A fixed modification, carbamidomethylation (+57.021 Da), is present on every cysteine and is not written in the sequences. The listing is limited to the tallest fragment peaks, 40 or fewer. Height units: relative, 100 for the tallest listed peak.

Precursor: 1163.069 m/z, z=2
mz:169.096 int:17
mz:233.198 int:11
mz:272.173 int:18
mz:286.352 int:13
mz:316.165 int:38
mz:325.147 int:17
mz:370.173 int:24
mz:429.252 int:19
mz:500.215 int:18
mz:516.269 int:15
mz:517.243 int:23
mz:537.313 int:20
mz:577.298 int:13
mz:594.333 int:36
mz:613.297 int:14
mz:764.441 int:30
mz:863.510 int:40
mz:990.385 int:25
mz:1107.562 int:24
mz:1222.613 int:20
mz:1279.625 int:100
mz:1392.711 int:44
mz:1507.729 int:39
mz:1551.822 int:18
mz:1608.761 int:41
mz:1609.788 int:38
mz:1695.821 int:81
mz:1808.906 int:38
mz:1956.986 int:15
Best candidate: NSPAFLSTDLGDEDVGLGPPAPR - 0.99
Mods: none; Matched intensity: 82%; Backbone bonds with an ion: 14 of 22; From protein: SH3 and multiple ankyrin repeat domains protein 2 (SHANK2, Q9UPX8); Observed mass: 2324.123 Da
Peak labels: 169.096 -> PA internal; 272.173 -> y(2); 316.165 -> PAF internal; 370.173 -> b(4); 429.252 -> PAFL internal; 500.215 -> b(5)-NH3; 517.243 -> b(5); 537.313 -> y(5); 577.298 -> y(6)-NH3; 594.333 -> y(6); 613.297 -> b(6)-NH3; 764.441 -> y(8); 863.510 -> y(9); 1107.562 -> y(11); 1222.613 -> y(12); 1279.625 -> y(13); 1392.711 -> y(14); 1507.729 -> y(15); 1608.761 -> y(16); 1695.821 -> y(17); 1808.906 -> y(18)

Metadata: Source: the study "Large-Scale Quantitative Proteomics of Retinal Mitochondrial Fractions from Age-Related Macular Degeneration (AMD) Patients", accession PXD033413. The biological source of the sample is Homo sapiens. The sample: material: retinal pigment epithelium, organelle-enriched fraction; clinical group: early AMD (Minnesota Grading System stage 2). Digested with trypsin. The instrument in this experiment was Orbitrap Fusion Lumos.